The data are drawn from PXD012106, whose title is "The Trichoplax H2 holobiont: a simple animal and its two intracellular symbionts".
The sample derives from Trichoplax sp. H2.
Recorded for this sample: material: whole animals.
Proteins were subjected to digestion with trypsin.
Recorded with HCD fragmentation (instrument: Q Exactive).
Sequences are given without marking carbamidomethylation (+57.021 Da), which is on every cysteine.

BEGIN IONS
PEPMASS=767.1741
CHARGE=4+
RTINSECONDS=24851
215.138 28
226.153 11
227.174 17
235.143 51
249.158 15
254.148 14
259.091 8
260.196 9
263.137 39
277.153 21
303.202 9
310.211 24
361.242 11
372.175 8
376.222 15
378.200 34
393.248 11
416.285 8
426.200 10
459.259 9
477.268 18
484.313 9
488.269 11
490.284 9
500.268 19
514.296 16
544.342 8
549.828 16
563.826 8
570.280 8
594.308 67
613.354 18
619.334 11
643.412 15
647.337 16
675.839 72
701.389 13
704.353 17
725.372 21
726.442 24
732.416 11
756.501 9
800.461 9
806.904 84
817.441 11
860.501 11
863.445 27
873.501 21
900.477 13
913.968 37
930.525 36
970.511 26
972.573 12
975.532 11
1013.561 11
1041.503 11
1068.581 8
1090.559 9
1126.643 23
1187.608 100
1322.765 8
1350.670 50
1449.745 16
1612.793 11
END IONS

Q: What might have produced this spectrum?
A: IIKEEIFGPVLTIYVYPDDKIEETLK (99%)

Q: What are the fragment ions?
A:
260.196	y2
361.242	y3
490.284	y4
732.416	y6
860.501	y7
975.532	y8
488.269	y8 2+
1090.559	y9
1187.608	y10
594.308	y10 2+
1350.670	y11
675.839	y11 2+
1449.745	y12
725.372	y12 2+
1612.793	y13
806.904	y13 2+
863.445	y14 2+
913.968	y15 2+
970.511	y16 2+
647.337	y16 3+
1068.581	y18 2+
227.174	b2
484.313	b4
613.354	b5
726.442	b6
873.501	b7
930.525	b8
514.296	b9 2+
1126.643	b10
563.826	b10 2+
1322.765	b12-H2O
215.138	int(LT)
235.143	int(YV-CO)
249.158	int(IY-CO)
254.148	int(GPV)
259.091	int(EE)
263.137	int(YV)
277.153	int(IY)
310.211	int(PVL)
372.175	int(EEI)
376.222	int(IYV)
378.200	int(TIY)
426.200	int(YVY)
477.268	int(TIYV)
500.268	int(IKEE)

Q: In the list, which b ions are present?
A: b2, b4, b5, b6, b7, b8, b9 and b10.

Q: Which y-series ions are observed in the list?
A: y2, y3, y4, y6, y7, y8, y9, y10, y11, y12, y13, y14, y15, y16 and y18.

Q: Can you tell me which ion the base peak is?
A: The peak at m/z 1187.608 comes from y10, that is, the last 10 residues (PDDKIEETLK), charge 1+.